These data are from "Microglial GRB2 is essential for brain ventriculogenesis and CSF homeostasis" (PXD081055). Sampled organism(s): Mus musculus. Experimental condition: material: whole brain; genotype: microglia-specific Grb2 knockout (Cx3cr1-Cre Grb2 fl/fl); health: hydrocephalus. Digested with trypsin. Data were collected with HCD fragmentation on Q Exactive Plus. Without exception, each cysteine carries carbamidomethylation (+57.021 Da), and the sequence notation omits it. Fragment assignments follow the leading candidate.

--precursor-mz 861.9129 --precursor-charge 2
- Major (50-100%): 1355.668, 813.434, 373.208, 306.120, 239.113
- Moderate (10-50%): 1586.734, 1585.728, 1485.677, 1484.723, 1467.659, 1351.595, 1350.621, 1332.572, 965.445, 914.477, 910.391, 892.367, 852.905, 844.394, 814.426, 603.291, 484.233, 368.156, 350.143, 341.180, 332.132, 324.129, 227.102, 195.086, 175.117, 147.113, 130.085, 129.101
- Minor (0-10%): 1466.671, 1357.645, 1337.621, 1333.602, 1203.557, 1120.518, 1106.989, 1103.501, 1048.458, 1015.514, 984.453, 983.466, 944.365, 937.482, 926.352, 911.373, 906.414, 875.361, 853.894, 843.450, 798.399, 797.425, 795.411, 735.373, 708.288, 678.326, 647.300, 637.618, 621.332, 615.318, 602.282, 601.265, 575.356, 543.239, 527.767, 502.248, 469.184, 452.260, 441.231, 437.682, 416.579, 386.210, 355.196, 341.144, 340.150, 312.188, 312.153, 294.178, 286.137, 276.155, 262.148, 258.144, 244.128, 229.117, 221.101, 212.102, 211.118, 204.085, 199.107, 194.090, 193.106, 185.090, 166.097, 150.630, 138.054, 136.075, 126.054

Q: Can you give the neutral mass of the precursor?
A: 1721.811 Da, where the mass equals 2 times (m/z − 1.00728).

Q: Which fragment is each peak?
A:
mz,ion
373.208,y3
239.113,b2
1355.668,y12
813.434,y7
852.905,precursor-H2O 2+
368.156,b3
1350.621,b12
227.102,int. EP
1484.723,y13
910.391,b8
147.113,y1
603.291,y5
892.367,b8-H2O
129.101,y1-H2O
350.143,b3-H2O
484.233,y4-H2O
1586.734,y14 M+1
1467.659,y13-NH3
914.477,y8
130.085,y1-NH3
1585.728,y14
1120.518,b10
502.248,y4
678.326,y12 2+
1015.514,y9
211.118,a2
341.144,int. EPN
276.155,y2
199.107,int. TP
708.288,b6
258.144,y2-H2O
221.101,b2-H2O
795.411,y7-H2O
355.196,y3-H2O
1203.557,b11-H2O
1333.602,b12-NH3
212.102,int. PN
441.231,int. PLTE
543.239,int. PNETT
1103.501,b10-NH3
602.282,b11-H2O 2+

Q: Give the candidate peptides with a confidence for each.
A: HTEPNETTPLTEPEK [confident]